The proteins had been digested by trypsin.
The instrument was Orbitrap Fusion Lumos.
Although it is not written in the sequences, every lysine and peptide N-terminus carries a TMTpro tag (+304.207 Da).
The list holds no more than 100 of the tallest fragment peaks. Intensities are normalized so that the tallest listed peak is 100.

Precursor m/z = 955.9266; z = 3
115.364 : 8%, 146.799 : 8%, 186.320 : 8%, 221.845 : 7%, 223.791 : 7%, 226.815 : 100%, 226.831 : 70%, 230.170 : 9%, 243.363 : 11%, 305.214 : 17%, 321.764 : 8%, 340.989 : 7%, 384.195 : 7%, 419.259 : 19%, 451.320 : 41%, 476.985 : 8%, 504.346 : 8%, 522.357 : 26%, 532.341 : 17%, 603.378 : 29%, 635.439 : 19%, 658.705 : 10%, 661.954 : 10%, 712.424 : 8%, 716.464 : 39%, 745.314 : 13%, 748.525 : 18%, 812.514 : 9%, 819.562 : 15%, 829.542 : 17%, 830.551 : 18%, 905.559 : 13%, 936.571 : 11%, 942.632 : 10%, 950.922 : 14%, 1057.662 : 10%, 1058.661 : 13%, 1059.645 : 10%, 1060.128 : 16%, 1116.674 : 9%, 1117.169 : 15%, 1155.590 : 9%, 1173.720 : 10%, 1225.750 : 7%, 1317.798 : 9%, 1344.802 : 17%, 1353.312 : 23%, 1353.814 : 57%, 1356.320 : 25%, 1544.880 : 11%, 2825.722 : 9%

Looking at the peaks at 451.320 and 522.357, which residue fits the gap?
The observed gap, 71.037, agrees with the residue mass of alanine (A), 71.037.

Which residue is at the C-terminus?
Residue: lysine (K).

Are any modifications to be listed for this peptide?
Negative.

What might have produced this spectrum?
{"NLALLLDSVANDKAALIAK": 0.99}

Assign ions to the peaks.
305.214  tag ion
419.259  b1
451.320  y1
504.346  a2
522.357  y2
532.341  b2
603.378  b3
635.439  y3
661.954  y7^2
716.464  b4
748.525  y4
812.514  b5-NH3
819.562  y5
829.542  b5
830.551  b5 isotope
942.632  b6
1057.662  b7
1058.661  b7 isotope
1225.750  b9-H2O